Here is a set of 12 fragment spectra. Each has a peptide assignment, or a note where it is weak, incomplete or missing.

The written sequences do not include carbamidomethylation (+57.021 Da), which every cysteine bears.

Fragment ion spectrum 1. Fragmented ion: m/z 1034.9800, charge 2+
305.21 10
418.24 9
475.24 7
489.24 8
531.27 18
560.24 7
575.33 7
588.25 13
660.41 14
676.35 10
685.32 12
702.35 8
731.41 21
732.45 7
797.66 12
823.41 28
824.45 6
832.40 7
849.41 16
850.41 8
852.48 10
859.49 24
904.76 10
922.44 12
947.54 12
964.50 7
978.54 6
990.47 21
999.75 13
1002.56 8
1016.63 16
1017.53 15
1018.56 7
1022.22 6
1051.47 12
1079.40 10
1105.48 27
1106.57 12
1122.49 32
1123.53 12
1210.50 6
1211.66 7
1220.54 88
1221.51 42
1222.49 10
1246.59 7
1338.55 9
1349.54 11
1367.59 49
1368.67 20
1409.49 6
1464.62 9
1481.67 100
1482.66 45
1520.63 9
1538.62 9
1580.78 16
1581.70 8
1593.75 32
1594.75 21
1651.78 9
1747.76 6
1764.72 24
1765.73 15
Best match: IMDEVNFDDMQAELISAK (firm, 99%)
Modified residues: none | Calculated mass: 2067.9493 Da | Neutral mass: 2067.945 Da
Fragment matches: 305.21 is y3; 418.24 is y4; 531.27 is y5; 660.41 is y6; 731.41 is y7; 859.49 is y8; 990.47 is y9; 1105.48 is y10; 1220.54 is y11; 1367.59 is y12; 1481.67 is y13; 1580.78 is y14; 978.54 is y17^2+; 489.24 is b4; 588.25 is b5; 702.35 is b6; 849.41 is b7; 964.50 is b8; 1079.40 is b9; 1210.50 is b10; 1338.55 is b11; 1409.49 is b12; 1538.62 is b13; 1651.78 is b14; 1764.72 is b15; 1349.54 is y12-H2O; 1464.62 is y13-NH3; 685.32 is b6-NH3; 832.40 is b7-NH3; 1520.63 is b13-H2O; 1747.76 is b15-NH3; 560.24 is a5; 1051.47 is a9; 732.45 is y7 iso1; 850.41 is b7 iso1; 1106.57 is y10 iso1; 1221.51 is y11 iso1; 1368.67 is y12 iso1; 1482.66 is y13 iso1; 1581.70 is y14 iso1; 1765.73 is b15 iso1

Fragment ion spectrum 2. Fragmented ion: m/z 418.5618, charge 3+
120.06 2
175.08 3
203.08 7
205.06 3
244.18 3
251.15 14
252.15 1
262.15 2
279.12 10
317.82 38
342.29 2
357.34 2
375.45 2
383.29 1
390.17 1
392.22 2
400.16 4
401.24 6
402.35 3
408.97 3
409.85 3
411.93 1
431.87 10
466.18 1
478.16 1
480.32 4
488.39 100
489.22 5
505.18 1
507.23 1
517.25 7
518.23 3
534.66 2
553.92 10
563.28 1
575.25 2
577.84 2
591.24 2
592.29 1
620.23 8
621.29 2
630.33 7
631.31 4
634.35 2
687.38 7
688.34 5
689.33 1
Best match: FMILDPAYRK (firm, 99%)
Modified residues: none | Calculated mass: 1252.6638 Da | Neutral mass: 1252.664 Da
Fragment matches: 634.35 is y5; 317.82 is y5^2+; 375.45 is y6^2+; 431.87 is y7^2+; 488.39 is y8^2+; 553.92 is y9^2+; 279.12 is b2; 392.22 is b3; 620.23 is b5; 251.15 is a2; 621.29 is b5 iso1

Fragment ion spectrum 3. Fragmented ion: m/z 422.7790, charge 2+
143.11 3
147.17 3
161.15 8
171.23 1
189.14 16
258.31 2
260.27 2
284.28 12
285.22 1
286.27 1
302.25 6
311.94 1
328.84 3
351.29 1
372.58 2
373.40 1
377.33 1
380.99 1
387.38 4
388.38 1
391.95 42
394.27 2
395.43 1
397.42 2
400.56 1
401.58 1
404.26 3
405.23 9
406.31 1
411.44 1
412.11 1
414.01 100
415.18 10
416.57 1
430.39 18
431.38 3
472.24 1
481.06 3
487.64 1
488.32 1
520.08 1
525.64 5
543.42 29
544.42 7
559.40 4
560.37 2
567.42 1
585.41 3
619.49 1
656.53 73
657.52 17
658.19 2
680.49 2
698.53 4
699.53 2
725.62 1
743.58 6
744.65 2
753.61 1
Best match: TSLLGLIK (firm, 99%)
Modified residues: none | Calculated mass: 843.5430 Da | Neutral mass: 843.543 Da
Fragment matches: 147.17 is y1; 260.27 is y2; 430.39 is y4; 543.42 is y5; 656.53 is y6; 328.84 is y6^2+; 743.58 is y7; 189.14 is b2; 302.25 is b3; 585.41 is b6; 698.53 is b7; 284.28 is b3-H2O; 161.15 is a2; 387.38 is a4; 414.01 is p-H2O^2+; 431.38 is y4 iso1; 544.42 is y5 iso1; 657.52 is y6 iso1; 699.53 is b7 iso1; 744.65 is y7 iso1

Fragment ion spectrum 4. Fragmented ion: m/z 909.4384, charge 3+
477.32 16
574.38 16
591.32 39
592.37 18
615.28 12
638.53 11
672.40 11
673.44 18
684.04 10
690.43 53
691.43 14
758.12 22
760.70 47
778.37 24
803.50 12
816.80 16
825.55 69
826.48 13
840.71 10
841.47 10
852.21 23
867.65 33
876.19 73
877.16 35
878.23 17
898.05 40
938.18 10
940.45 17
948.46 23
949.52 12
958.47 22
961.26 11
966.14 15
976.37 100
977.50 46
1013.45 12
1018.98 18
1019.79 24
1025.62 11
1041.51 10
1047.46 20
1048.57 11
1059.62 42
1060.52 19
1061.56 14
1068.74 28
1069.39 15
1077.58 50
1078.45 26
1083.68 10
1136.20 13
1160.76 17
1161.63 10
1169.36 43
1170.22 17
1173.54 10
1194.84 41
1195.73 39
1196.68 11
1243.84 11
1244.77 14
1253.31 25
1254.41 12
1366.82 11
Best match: SSSGGGESEVVTPSVTAFDEIVNSSVGK (good, 90%)
Modified residues: none | Calculated mass: 2725.2930 Da | Source protein: Adenylyl cyclase-associated protein (CGI_10022483, K1QI97) | Protein's organism: Magallana gigas | Neutral mass: 2725.293 Da
Fragment matches: 477.32 is y5; 591.32 is y6; 690.43 is y7; 803.50 is y8; 1047.46 is y10; 1194.84 is y11; 1366.82 is y13; 684.04 is y13^2+; 825.55 is y16^2+; 876.19 is y17^2+; 778.37 is b9; 976.37 is b11; 1077.58 is b12; 840.71 is b18^2+; 898.05 is b19^2+; 1018.98 is b21^2+; 1068.74 is b22^2+; 1169.36 is b24^2+; 574.38 is y6-NH3; 673.44 is y7-NH3; 958.47 is b11-H2O; 758.12 is b17-H2O^2+; 1253.31 is b26-H2O^2+; 1059.62 is b22-H2O^2+ or b12-H2O; 592.37 is y6 iso1; 691.43 is y7 iso1; 977.50 is b11 iso1; 1048.57 is y10 iso1; 1078.45 is b12 iso1

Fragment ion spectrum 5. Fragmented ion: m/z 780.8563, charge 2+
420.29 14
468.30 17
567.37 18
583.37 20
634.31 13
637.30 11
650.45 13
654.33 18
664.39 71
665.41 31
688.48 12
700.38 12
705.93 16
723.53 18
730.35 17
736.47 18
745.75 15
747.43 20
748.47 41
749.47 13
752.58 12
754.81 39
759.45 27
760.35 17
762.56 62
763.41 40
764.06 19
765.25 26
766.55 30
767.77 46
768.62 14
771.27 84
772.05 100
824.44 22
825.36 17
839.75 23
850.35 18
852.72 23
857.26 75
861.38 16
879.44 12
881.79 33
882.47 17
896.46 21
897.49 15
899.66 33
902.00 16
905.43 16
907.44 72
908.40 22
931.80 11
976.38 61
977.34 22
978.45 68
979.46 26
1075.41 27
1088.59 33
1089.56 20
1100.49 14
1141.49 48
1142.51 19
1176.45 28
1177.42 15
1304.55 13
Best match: GQAYYAGNDFDLAR (firm, 99%)
Modified residues: none | Calculated mass: 1559.7005 Da | Neutral mass: 1559.698 Da
Fragment matches: 736.47 is y6; 850.35 is y7; 907.44 is y8; 978.45 is y9; 1141.49 is y10; 1304.55 is y11; 688.48 is y12^2+; 752.58 is y13^2+; 420.29 is b4; 583.37 is b5; 654.33 is b6; 637.30 is b6-NH3; 772.05 is p-H2O^2+; 908.40 is y8 iso1; 979.46 is y9 iso1; 1142.51 is y10 iso1

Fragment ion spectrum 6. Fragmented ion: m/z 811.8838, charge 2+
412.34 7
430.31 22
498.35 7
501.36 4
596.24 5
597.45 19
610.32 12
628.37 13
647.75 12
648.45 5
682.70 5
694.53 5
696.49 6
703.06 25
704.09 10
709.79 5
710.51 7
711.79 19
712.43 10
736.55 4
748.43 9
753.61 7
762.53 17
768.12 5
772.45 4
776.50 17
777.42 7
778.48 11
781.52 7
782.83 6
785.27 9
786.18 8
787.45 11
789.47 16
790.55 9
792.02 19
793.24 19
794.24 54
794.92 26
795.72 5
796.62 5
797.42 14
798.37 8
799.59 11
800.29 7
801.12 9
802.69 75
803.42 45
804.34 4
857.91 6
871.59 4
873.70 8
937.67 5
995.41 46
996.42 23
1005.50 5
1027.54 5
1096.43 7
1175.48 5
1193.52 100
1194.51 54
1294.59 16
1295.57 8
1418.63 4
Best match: VTQTPTPTSNCFNR (firm, 99%)
Modified residues: only the fixed ones | Calculated mass: 1621.7519 Da | Neutral mass: 1621.753 Da
Fragment matches: 596.24 is y4; 710.51 is y5; 797.42 is y6; 995.41 is y8; 498.35 is y8^2+; 1096.43 is y9; 1193.52 is y10; 597.45 is y10^2+; 1294.59 is y11; 647.75 is y11^2+; 711.79 is y12^2+; 762.53 is y13^2+; 430.31 is b4; 628.37 is b6; 1027.54 is b10; 1175.48 is y10-H2O; 703.06 is y12-H2O^2+; 412.34 is b4-H2O; 610.32 is b6-H2O; 802.69 is p-H2O^2+; 798.37 is y6 iso1; 996.42 is y8 iso1; 1194.51 is y10 iso1; 1295.57 is y11 iso1

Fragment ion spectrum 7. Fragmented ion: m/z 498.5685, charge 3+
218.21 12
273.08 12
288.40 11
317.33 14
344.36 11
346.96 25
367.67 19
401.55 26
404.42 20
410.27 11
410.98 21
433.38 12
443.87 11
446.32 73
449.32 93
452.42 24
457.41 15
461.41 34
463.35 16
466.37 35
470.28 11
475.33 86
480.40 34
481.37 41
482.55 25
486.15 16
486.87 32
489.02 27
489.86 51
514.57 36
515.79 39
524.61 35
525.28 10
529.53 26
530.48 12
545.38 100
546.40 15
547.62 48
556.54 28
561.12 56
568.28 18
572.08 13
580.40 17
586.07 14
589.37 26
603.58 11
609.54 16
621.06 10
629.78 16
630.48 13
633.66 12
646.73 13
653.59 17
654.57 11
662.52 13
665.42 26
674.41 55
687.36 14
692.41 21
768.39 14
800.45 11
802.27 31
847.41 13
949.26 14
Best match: DHATFDDFVEGLK (firm, 99%)
Modified residues: none | Calculated mass: 1492.6834 Da | Neutral mass: 1492.684 Da
Fragment matches: 317.33 is y3; 446.32 is y4; 545.38 is y5; 692.41 is y6; 346.96 is y6^2+; 404.42 is y7^2+; 586.07 is y10^2+; 687.36 is b6; 344.36 is b6^2+; 802.27 is b7; 949.26 is b8; 475.33 is b8^2+; 524.61 is b9^2+; 589.37 is b10^2+; 674.41 is b12^2+; 466.37 is b8-H2O^2+; 546.40 is y5 iso1

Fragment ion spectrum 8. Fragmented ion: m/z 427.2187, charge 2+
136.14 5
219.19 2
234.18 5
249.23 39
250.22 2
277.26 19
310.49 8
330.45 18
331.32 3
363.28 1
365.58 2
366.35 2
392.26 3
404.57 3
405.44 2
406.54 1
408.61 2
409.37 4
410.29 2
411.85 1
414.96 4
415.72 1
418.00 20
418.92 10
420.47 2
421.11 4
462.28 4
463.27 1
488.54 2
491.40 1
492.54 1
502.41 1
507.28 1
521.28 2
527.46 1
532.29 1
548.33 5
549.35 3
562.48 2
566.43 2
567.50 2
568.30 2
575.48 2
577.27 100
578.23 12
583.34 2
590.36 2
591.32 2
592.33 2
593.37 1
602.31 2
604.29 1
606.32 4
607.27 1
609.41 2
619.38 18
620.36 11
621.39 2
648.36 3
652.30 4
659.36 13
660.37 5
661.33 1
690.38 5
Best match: YIDVESK (firm, 98%)
Modified residues: none | Calculated mass: 852.4229 Da | Neutral mass: 852.423 Da
Fragment matches: 234.18 is y2; 462.28 is y4; 577.27 is y5; 690.38 is y6; 277.26 is b2; 392.26 is b3; 620.36 is b5; 249.23 is a2; 418.00 is p-H2O^2+; 463.27 is y4 iso1; 578.23 is y5 iso1; 621.39 is b5 iso1

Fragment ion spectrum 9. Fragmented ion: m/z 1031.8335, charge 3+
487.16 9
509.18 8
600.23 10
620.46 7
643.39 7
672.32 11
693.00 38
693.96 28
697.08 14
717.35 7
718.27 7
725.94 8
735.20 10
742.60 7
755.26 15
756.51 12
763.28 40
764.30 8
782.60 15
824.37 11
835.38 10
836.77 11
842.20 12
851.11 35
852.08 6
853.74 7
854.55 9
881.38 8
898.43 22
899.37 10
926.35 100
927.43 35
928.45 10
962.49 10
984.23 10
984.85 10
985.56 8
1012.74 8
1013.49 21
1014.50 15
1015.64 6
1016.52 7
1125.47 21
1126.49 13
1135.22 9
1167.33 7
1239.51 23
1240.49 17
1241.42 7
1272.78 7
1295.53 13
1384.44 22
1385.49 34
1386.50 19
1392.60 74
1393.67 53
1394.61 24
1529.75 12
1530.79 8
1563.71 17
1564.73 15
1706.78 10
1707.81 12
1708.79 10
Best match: RPTCGQYVYNPNIHPGITAEFQTAAMR as its M+1 isotope (tentative, 60%); RPTCGEYVYNPNIHPGITAEFQTAAMR (speculative, 25%)
Different peptides fit this precursor.
Neutral mass: 3092.479 Da (M+1 peak)
Fragment matches (top candidate): 824.37 is y7; 1295.53 is y12; 1392.60 is y13; 697.08 is y13^2+; 1529.75 is y14; 962.49 is b8; 1239.51 is b10; 725.94 is b12^2+; 1563.71 is b13; 782.60 is b13^2+; 851.11 is b14^2+; 600.23 is b15^3+; 1135.22 is b20^2+; 1272.78 is b22^2+; 487.16 is a4; 672.32 is a6; 984.23 is b17^2+ or y18^2+; 1125.47 is y10 or b9; 1240.49 is b10 iso1; 1393.67 is y13 iso1; 1530.79 is y14 iso1; 1564.73 is b13 iso1

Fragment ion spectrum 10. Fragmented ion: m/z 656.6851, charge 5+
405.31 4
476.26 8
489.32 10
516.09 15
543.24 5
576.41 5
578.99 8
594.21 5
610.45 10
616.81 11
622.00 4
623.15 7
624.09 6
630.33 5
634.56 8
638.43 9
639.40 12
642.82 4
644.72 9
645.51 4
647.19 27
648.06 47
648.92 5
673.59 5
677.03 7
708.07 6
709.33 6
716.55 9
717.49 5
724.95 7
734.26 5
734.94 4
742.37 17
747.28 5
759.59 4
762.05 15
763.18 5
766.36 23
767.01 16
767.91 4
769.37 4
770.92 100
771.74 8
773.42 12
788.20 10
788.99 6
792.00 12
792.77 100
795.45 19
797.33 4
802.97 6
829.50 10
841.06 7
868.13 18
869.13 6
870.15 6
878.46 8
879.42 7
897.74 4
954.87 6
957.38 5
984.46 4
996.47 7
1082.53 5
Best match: LSDMEHEHEGEHNPDYDHEAFLGKDEAK (good, 90%)
Modified residues: none | Calculated mass: 3278.3847 Da | Neutral mass: 3278.389 Da
Fragment matches: 647.19 is y6; 868.13 is y15^2+; 578.99 is y15^3+; 648.06 is b11^2+; 716.55 is b12^2+; 773.42 is b13^2+; 792.00 is b20^3+; 630.33 is y6-NH3; 742.37 is y7-H2O

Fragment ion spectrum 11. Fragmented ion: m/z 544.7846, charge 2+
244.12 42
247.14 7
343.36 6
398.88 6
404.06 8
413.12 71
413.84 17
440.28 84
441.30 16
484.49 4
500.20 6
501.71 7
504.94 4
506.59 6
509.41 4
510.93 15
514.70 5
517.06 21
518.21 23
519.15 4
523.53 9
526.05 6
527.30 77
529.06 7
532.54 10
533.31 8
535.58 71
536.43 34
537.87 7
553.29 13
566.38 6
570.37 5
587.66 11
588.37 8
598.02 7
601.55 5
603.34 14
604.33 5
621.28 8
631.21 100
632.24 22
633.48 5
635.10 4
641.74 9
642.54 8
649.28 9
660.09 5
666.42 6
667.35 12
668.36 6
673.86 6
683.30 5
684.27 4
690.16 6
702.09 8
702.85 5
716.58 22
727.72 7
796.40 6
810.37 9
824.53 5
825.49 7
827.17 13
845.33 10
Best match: EYENIPVPK (firm, 99%)
Modified residues: none | Calculated mass: 1087.5550 Da | Neutral mass: 1087.555 Da
Fragment matches: 244.12 is y2; 440.28 is y4; 553.29 is y5; 667.35 is y6; 796.40 is y7; 649.28 is b5; 845.33 is b7; 404.06 is b3-H2O; 518.21 is b4-H2O; 631.21 is b5-H2O; 621.28 is a5; 535.58 is p-H2O^2+; 441.30 is y4 iso1; 668.36 is y6 iso1

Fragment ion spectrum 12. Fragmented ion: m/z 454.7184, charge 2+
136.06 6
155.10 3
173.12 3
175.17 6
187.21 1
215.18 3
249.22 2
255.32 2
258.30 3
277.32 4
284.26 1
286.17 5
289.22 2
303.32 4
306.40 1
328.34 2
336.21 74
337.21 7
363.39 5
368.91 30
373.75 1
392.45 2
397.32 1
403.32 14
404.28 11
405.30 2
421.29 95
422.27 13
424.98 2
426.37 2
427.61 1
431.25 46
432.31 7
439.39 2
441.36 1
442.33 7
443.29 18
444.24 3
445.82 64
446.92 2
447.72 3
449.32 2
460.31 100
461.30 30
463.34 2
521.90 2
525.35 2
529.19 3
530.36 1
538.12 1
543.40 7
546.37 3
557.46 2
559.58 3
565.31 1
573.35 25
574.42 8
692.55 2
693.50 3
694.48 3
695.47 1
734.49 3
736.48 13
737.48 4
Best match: GDYIPGMR (firm, 99%)
Modified residues: none | Calculated mass: 907.4222 Da | Neutral mass: 907.422 Da
Fragment matches: 175.17 is y1; 363.39 is y3; 460.31 is y4; 573.35 is y5; 736.48 is y6; 368.91 is y6^2+; 173.12 is b2; 336.21 is b3; 546.37 is b5; 734.49 is b7; 289.22 is y2-NH3; 442.33 is y4-H2O; 443.29 is y4-NH3; 155.10 is b2-H2O; 431.25 is b4-H2O; 445.82 is p-H2O^2+; 136.06 is immonium Y; 432.31 is b4-H2O iso1; 444.24 is y4-NH3 iso1; 461.30 is y4 iso1; 574.42 is y5 iso1; 737.48 is y6 iso1

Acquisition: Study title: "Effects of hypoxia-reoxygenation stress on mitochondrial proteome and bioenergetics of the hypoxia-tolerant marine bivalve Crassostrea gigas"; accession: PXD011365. In terms of species, the sample is from Magallana gigas. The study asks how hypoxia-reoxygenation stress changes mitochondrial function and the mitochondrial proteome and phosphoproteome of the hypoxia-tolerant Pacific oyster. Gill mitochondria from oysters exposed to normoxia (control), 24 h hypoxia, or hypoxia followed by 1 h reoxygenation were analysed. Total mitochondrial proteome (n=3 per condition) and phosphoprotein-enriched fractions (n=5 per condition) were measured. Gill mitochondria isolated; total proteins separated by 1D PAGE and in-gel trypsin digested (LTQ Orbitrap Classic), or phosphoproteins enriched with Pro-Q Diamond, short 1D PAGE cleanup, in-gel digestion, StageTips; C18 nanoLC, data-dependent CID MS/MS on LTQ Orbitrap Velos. Cleaved with trypsin. Fragment masses are of low resolution, good to about 0.5 m/z.